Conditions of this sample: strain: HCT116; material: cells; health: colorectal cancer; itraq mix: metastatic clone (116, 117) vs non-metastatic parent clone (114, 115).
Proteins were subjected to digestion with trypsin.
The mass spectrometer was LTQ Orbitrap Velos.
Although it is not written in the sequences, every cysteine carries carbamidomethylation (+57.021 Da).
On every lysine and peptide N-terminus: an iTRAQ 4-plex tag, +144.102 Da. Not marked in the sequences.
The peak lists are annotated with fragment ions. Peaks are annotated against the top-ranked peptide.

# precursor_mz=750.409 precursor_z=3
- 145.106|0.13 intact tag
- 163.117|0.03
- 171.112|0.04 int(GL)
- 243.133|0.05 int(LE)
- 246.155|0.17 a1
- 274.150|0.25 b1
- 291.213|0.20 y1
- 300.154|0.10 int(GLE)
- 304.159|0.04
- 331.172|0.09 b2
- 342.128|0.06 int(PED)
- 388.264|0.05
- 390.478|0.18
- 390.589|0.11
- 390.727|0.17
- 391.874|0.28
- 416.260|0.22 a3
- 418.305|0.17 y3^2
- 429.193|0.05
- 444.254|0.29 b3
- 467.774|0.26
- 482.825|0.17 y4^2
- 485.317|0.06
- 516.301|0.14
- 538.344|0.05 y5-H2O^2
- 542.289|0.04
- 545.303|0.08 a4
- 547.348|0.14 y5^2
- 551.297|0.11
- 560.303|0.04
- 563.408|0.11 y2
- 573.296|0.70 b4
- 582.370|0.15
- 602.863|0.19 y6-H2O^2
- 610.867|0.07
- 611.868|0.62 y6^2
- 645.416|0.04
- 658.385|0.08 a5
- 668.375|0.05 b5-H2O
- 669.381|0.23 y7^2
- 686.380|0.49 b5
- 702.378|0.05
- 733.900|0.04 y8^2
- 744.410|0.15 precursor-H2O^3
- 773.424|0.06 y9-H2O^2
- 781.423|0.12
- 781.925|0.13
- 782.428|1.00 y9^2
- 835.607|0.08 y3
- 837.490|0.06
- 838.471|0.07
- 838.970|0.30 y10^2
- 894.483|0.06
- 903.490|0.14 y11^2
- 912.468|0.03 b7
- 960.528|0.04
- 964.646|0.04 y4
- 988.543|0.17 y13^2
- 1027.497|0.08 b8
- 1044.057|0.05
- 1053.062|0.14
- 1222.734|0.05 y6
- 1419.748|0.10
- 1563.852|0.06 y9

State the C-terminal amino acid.
K (lysine).

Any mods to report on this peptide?
Nope.

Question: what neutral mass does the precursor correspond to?
2248.205 Da, the result of (m/z minus 1.00728) times 3.

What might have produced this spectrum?
EGLELPEDEEEKKK
Posterior probability: 0.99

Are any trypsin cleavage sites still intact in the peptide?
missed=2; after K12 and K13.

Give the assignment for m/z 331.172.
The ion at m/z 331.172 is b2, corresponding to the first 2 residues (EG), charge 1+.

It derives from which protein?
Putative heat shock protein HSP 90-alpha A5 (HSP90AA5P, Q58FG0), residues 232 to 245; number of other genes with the same peptide: 3.

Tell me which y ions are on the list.
y1, y2, y3, y4, y5, y6, y7, y8, y9, y10, y11 and y13.